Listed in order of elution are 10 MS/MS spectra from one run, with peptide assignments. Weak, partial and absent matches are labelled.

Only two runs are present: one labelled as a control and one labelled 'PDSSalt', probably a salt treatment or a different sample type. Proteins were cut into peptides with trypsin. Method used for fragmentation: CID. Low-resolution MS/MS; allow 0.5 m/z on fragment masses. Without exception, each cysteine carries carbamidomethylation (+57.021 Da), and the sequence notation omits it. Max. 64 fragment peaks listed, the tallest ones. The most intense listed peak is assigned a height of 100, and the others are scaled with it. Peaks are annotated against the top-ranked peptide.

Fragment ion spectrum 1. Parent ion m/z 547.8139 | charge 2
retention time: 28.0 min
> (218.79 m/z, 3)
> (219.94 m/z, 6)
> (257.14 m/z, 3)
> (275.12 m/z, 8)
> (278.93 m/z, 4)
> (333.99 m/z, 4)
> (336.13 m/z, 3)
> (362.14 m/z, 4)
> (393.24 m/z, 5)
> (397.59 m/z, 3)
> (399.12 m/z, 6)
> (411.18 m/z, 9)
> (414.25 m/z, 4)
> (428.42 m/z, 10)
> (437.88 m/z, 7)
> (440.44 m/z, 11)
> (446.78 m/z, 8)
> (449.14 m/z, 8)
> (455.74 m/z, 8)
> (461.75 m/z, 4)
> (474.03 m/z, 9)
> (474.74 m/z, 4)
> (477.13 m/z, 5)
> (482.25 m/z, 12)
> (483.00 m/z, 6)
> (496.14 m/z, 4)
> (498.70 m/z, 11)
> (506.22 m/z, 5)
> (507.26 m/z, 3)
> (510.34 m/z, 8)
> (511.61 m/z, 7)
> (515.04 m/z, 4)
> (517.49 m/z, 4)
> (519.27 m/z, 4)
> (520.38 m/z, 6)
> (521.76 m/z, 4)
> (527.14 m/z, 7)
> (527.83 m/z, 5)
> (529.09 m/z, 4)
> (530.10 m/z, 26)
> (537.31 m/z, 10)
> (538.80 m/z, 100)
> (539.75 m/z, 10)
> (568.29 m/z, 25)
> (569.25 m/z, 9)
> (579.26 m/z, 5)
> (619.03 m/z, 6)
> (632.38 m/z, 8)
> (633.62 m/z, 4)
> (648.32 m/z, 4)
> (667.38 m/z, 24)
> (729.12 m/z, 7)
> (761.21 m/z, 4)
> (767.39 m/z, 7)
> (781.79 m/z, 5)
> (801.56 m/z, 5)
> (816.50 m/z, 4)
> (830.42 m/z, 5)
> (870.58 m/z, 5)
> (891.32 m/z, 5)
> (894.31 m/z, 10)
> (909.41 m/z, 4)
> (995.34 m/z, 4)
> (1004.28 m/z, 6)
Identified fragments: no ion series assigned
Assignment: unknown
Observed mass: 1093.613 Da

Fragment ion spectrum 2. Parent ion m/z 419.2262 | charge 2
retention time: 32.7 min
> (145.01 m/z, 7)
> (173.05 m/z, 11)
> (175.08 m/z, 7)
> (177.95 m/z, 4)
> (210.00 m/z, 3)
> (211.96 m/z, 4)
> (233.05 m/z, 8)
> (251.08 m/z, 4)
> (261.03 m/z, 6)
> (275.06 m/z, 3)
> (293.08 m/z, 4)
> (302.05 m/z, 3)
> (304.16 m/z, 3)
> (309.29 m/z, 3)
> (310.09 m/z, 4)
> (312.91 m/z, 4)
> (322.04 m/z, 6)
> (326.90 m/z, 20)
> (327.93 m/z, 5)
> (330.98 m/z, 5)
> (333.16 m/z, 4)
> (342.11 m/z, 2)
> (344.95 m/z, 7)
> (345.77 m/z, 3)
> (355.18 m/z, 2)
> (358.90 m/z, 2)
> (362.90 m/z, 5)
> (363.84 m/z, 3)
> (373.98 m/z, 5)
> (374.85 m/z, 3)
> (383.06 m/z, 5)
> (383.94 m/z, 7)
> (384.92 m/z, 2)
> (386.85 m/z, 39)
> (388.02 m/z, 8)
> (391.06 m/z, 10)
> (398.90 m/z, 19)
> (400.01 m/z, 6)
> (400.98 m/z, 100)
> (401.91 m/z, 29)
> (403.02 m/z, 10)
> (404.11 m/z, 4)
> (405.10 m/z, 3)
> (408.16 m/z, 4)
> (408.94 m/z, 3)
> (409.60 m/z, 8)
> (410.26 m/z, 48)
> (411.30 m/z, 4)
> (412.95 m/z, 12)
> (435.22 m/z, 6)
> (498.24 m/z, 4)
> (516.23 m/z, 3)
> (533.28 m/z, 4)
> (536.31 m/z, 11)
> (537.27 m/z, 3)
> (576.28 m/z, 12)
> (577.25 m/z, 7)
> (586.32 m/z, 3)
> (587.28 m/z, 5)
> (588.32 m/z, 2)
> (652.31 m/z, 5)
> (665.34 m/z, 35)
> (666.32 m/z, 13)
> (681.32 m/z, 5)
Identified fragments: 175.08 y1+ +R, 435.22 y3+ +LF, 536.31 y4+ +T, 665.34 y5+ +E, 173.05 b2+ +TA, 302.05 b3+ +E, 516.23 b5+ +TL, 304.16 y2-H2O+, 498.24 b5-H2O+, 145.01 a2+, 410.26 precursor-H2O++, 537.27 y4+ M+1, 666.32 y5+ M+1
Assignment: TAETLFR
Assignment confidence: moderate, 70%
Alternatives: nothing close
Observed mass: 836.438 Da

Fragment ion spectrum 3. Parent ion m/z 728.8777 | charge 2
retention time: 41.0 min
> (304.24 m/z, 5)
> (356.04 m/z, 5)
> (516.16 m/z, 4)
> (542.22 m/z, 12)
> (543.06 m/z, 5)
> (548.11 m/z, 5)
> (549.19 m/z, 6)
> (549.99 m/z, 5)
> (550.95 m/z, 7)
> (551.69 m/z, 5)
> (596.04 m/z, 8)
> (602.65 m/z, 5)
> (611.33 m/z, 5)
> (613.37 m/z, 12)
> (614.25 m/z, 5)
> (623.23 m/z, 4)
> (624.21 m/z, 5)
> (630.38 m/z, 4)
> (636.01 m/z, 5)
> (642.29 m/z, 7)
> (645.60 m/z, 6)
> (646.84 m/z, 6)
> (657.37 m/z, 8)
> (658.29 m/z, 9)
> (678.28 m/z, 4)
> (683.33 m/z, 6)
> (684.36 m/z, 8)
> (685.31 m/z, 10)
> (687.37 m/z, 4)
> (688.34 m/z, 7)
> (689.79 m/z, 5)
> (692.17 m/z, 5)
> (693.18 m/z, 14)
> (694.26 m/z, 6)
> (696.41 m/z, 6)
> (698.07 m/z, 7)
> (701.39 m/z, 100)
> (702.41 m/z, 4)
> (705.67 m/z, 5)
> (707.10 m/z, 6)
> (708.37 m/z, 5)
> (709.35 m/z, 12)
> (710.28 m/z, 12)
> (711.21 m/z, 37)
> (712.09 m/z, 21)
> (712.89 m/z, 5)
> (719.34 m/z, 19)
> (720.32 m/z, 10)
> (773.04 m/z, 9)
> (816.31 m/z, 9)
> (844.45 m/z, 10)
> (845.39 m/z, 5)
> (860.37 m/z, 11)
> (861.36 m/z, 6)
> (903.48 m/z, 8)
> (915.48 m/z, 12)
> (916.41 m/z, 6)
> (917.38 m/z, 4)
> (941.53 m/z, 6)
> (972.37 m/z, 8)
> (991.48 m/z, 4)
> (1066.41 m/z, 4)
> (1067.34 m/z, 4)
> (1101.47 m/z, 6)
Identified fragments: no ion series assigned
Assignment: no peptide assigned
Observed mass: 1455.741 Da

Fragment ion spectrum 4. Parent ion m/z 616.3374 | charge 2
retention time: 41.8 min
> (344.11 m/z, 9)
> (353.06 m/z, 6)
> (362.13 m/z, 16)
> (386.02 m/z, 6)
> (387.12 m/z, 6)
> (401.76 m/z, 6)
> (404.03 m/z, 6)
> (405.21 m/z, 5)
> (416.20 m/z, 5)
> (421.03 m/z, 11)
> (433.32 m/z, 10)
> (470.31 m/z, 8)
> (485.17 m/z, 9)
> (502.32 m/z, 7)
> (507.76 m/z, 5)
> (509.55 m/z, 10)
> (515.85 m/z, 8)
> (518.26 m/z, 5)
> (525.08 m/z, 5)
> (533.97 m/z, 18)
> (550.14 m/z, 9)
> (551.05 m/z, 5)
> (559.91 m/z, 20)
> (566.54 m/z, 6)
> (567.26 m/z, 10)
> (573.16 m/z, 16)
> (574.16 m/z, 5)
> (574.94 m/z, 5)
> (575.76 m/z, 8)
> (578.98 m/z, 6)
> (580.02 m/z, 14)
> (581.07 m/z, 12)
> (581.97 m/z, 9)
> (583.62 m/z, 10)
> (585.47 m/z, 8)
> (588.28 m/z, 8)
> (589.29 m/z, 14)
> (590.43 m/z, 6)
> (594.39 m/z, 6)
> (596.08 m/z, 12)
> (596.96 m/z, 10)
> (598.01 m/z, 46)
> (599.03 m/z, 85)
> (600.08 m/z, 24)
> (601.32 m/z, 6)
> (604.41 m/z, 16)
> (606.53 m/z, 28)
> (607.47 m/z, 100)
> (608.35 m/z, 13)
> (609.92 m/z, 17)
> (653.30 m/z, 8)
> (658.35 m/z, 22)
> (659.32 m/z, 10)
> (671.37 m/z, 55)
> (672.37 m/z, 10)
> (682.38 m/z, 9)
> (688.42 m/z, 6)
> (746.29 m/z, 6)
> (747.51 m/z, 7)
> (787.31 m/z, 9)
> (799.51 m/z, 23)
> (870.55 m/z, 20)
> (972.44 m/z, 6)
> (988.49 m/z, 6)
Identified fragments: 671.37 y6+, 799.51 y7+ +K, 870.55 y8+ +A, 509.55 y9++ +F, 559.91 y10++ +T, 362.13 b3+ +(+42.01)-ATF, 433.32 b4+ +A, 658.35 b6+ +KP, 787.31 b7+ +E, 972.44 b9+ +NA, 653.30 y6-H2O+, 344.11 b3-H2O+, 607.47 precursor-H2O++, 659.32 b6+ M+1, 672.37 y6+ M+1
Assignment: (+42.01)-ATFAKPENALK
Assignment confidence: strong, 95%
Alternatives: nothing close
Error: -0.5 ppm
Observed mass: 1230.660 Da
Order taken from the database: N8-A9, L10-K11

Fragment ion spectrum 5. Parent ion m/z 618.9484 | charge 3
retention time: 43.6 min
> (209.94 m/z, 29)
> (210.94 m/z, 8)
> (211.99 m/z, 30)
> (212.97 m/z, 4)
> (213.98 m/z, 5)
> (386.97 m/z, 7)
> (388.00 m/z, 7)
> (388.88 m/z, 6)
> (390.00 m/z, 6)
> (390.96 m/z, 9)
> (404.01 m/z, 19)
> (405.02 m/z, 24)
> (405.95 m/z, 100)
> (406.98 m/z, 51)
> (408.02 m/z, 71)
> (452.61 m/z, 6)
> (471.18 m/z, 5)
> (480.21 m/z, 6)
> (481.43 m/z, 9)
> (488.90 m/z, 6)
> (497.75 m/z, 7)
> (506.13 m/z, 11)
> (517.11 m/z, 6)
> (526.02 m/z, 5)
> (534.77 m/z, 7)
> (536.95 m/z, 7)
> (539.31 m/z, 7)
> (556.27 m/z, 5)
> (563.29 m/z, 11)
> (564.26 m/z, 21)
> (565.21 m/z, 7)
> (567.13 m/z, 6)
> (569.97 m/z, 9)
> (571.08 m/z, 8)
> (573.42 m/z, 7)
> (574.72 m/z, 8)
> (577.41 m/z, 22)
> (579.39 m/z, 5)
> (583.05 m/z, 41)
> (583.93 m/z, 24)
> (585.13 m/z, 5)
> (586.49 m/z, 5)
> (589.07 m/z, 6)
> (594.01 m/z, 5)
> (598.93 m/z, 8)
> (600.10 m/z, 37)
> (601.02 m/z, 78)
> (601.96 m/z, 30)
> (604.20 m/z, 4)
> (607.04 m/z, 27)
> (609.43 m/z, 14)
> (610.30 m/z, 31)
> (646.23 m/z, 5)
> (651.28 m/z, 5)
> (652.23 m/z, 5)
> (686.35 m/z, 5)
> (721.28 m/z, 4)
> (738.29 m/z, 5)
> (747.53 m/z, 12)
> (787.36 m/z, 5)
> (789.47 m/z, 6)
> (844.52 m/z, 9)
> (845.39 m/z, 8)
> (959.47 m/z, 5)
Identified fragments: no ion series assigned
Assignment: unidentified
Observed mass: 1853.823 Da

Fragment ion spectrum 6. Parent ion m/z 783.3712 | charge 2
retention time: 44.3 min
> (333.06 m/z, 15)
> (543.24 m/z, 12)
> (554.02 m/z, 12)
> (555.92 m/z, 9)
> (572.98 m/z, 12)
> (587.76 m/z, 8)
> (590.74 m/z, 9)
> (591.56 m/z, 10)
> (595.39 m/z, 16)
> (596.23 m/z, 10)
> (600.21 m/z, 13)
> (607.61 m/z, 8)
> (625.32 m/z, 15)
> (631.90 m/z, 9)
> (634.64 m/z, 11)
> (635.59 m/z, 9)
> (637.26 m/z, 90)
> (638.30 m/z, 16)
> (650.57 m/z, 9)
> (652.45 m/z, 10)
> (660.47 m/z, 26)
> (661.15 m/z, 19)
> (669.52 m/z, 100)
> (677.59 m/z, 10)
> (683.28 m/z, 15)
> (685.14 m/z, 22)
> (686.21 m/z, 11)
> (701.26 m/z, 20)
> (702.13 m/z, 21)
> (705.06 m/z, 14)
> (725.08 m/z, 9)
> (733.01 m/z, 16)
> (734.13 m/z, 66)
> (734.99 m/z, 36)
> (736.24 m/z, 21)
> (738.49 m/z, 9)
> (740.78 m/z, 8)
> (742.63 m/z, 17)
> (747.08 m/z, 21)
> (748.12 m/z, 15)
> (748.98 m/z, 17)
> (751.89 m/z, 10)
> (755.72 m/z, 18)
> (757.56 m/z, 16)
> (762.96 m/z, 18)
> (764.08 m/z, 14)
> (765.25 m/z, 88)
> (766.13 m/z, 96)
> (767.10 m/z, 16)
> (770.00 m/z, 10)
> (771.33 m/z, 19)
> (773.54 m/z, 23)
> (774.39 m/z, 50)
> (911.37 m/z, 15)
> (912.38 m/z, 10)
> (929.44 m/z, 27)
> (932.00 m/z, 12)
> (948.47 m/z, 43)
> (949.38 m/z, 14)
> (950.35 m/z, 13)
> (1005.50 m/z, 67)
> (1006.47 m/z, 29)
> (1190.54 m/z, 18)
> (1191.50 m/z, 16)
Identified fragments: 637.26 y5+, 736.24 y6+ +V, 948.47 y8+ +PD, 1005.50 y9+ +G, 1190.54 y11+ +GQ, 669.52 y12++ +F, 929.44 b9+, 543.24 b5-H2O+, 600.21 b6-H2O+, 911.37 b9-H2O+, 774.39 precursor-H2O++, 638.30 y5+ M+1, 949.38 y8+ M+1, 1006.47 y9+ M+1, 1191.50 y11+ M+1
Assignment: EVFGQGPDVGNQYR
Assignment confidence: strong, 90%
Alternatives: nothing close
Error: +0.5 ppm
Observed mass: 1564.728 Da
Order taken from the database: E1-V2, G4-Q5, P7-D8, G10-R14

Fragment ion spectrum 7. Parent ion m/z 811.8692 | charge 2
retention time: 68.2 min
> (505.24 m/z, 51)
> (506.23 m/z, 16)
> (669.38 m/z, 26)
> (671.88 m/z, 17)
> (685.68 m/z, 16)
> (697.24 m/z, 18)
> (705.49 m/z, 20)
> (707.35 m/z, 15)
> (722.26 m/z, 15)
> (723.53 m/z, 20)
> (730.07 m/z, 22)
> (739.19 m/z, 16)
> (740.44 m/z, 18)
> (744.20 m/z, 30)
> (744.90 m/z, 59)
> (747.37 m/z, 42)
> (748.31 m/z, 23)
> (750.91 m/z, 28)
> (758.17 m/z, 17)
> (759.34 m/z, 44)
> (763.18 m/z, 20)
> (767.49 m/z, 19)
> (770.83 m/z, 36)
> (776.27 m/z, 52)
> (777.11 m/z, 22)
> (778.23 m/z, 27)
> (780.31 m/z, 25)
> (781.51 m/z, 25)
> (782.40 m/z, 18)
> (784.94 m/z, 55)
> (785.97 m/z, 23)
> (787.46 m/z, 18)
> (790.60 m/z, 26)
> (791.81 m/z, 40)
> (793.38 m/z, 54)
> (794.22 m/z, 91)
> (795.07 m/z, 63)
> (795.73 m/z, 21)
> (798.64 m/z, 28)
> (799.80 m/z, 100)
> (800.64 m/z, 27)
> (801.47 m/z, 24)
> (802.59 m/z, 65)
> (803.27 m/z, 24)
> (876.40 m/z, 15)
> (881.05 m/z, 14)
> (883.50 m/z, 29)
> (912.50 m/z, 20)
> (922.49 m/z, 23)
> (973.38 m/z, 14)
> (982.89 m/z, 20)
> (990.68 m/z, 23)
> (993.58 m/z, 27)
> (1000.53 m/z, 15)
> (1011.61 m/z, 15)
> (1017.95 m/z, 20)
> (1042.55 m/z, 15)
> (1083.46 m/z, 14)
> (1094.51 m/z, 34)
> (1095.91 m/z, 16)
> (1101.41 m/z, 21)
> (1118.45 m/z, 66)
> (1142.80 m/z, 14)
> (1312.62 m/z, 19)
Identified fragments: no ion series assigned
Assignment: no peptide assigned
Observed mass: 1621.724 Da

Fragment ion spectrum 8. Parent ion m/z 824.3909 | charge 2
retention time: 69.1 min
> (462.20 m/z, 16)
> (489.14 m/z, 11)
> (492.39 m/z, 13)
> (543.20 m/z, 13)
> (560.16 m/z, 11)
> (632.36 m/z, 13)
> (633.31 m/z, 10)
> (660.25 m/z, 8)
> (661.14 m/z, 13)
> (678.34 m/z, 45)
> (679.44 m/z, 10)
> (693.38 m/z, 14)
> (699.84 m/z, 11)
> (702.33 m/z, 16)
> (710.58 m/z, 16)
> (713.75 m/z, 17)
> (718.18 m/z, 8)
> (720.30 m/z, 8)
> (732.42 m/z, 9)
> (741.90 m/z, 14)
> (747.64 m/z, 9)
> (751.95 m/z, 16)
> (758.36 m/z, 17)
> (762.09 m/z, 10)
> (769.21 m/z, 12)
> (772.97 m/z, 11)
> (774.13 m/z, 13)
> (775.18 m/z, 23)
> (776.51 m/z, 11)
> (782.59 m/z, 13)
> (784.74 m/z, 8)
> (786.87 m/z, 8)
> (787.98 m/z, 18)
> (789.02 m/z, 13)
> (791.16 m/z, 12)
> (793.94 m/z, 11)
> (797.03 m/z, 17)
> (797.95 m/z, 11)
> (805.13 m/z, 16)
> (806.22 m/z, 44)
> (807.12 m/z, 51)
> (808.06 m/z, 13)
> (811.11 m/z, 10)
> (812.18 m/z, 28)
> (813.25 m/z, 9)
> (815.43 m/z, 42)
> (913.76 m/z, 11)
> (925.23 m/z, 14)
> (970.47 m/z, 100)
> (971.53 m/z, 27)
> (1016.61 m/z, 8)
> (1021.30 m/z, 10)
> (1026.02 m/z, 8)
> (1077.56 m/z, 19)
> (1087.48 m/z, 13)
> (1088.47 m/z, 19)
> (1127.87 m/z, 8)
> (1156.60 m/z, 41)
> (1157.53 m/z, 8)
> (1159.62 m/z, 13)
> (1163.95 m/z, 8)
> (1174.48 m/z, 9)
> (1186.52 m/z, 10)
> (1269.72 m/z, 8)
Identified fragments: 462.20 y3+ +WTR, 632.36 y5+ +AV, 1174.48 y10+, 1016.61 b10+, 1186.52 b12+ +AV, 543.20 b6-H2O+, 1087.48 b11+ or y9+, 815.43 precursor-H2O++
Assignment: DETGASPTAWAVWTR
Assignment confidence: weak, 50%
Alternatives: nothing close
Observed mass: 1646.767 Da

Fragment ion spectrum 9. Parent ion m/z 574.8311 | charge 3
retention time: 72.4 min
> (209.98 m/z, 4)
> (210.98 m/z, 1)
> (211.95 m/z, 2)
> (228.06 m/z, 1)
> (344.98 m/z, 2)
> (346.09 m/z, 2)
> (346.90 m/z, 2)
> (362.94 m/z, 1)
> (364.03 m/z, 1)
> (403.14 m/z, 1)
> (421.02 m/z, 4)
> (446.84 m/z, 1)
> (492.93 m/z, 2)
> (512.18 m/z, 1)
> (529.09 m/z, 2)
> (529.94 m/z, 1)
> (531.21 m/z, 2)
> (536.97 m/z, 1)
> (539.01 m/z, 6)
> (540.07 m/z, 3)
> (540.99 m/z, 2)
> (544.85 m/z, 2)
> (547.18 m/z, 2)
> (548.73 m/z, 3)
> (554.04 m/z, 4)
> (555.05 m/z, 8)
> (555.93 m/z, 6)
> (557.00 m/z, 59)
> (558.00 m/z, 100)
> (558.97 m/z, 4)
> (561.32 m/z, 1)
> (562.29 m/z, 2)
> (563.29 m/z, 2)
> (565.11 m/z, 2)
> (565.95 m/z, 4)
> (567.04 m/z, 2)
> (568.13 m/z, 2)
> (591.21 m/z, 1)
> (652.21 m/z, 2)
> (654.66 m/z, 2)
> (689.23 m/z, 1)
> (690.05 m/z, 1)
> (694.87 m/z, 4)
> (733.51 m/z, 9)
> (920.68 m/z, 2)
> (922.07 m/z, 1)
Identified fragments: no ion series assigned
Assignment: no confident match
Observed mass: 1721.471 Da

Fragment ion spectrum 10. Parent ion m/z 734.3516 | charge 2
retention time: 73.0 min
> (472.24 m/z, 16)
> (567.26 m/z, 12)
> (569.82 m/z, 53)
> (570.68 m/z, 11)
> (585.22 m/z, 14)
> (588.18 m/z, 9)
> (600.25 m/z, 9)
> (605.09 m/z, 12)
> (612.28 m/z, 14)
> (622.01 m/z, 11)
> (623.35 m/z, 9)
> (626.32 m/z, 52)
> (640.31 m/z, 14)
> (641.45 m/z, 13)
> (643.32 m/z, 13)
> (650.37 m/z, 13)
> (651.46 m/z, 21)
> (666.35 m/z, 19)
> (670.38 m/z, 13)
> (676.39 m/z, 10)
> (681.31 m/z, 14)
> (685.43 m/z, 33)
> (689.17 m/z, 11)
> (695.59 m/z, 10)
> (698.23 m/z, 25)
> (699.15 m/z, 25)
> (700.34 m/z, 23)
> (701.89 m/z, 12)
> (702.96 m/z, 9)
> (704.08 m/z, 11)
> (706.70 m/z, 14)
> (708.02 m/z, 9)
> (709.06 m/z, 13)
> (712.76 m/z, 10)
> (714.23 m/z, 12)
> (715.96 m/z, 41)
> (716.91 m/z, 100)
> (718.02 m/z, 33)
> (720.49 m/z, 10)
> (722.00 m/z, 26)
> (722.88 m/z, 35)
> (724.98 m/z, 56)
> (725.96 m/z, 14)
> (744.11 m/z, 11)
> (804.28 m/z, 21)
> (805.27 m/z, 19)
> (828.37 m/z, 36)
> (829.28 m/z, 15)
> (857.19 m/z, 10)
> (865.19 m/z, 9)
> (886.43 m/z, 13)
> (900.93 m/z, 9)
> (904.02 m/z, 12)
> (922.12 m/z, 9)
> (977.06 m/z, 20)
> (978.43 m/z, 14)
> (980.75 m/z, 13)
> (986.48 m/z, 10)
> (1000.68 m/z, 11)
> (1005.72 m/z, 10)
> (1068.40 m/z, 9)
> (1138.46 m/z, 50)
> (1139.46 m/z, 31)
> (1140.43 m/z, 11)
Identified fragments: 600.25 y4+, 828.37 y6+ +VE, 1138.46 y9+ +PNV, 569.82 y9++, 626.32 y10++ +L, 640.31 b6+, 623.35 b6-NH3+, 724.98 precursor-H2O++, 829.28 y6+ M+1, 1139.46 y9+ M+1
Assignment: TDLPNVVEMYMR
Assignment confidence: weak, 60%
Alternatives: nothing close
Observed mass: 1466.689 Da